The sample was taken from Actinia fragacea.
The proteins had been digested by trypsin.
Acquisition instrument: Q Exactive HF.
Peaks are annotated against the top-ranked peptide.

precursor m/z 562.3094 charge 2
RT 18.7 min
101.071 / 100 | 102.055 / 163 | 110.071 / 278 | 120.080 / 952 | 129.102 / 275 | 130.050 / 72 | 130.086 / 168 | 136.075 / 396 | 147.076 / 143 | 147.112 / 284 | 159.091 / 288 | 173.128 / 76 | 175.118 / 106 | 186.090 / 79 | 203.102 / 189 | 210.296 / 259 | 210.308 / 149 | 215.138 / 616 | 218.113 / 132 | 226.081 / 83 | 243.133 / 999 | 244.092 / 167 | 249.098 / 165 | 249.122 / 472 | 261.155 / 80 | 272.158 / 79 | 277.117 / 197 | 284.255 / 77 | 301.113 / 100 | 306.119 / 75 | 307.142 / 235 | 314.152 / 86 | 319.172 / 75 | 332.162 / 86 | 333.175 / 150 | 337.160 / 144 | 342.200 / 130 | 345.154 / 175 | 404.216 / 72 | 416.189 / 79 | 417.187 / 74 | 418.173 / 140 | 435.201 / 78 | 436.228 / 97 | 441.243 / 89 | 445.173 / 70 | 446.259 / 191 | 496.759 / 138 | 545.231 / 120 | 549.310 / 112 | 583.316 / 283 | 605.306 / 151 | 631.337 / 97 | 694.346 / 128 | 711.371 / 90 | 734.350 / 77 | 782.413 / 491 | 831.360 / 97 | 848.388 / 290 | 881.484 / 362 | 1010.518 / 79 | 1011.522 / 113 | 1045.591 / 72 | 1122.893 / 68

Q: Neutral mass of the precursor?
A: 1122.604 Da; that is (m/z − 1.00728) times 2.

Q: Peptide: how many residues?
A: 10 residues in total.

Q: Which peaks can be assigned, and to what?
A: 147.11 -> y1, 333.18 -> y3, 446.26 -> y4, 583.32 -> y5, 711.37 -> y6, 782.41 -> y7, 881.48 -> y8, 441.24 -> y8²⁺, 1010.52 -> y9, 243.13 -> b2, 342.20 -> b3, 129.10 -> y1-H2O, 130.09 -> y1-NH3, 694.35 -> y6-NH3, 496.76 -> y9-H2O²⁺, 215.14 -> a2, 337.16 -> AQH internal, 436.23 -> VAQH internal, 101.07 -> immonium Q, 102.06 -> immonium E, 110.07 -> immonium H

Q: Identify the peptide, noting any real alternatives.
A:
* LEVAQHLGEK, confident

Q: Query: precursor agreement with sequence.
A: Compared with the calculated m/z (562.3089), the error amounts to +0.8 ppm.

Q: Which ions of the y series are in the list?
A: y1, y3, y4, y5, y6, y7, y8 and y9.

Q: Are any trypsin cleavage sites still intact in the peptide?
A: No.